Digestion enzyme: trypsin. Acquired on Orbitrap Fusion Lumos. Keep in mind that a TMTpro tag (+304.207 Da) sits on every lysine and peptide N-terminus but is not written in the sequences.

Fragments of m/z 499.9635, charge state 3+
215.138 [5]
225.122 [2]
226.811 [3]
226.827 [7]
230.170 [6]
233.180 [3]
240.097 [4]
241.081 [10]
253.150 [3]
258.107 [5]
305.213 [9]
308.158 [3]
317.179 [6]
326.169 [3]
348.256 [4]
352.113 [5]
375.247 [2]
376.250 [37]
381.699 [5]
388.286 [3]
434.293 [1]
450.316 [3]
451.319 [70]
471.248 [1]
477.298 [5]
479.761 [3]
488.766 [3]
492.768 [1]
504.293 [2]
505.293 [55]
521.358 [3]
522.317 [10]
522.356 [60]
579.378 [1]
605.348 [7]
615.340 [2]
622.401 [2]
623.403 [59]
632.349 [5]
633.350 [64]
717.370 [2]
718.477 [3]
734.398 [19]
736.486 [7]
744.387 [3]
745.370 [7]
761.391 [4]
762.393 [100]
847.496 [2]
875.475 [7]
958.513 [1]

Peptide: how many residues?
Length: 8 residues.

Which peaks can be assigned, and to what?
{"451.319": "y1", "522.356": "y2", "623.403": "y3", "736.486": "y4", "376.250": "b1", "505.293": "b2", "633.350": "b3", "762.393": "b4", "875.475": "b5", "434.293": "y1-17", "718.477": "y4-18", "615.340": "b3-18", "744.387": "b4-18", "745.370": "b4-17", "958.513": "b6-18", "348.256": "a1", "477.298": "a2", "734.398": "a4", "215.138": "internal-LT", "240.097": "internal-EQ-18", "258.107": "internal-EQ", "305.213": "intact tag"}

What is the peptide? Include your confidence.
AEQELTAK
Estimated probability: 99%

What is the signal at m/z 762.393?
At m/z 762.393 the ion is b4, which denotes the first 4 residues (AEQE), charge 1+.

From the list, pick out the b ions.
b1, b2, b3, b4 and b5.

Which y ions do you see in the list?
y1, y2, y3 and y4.

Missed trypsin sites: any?
Count: 0.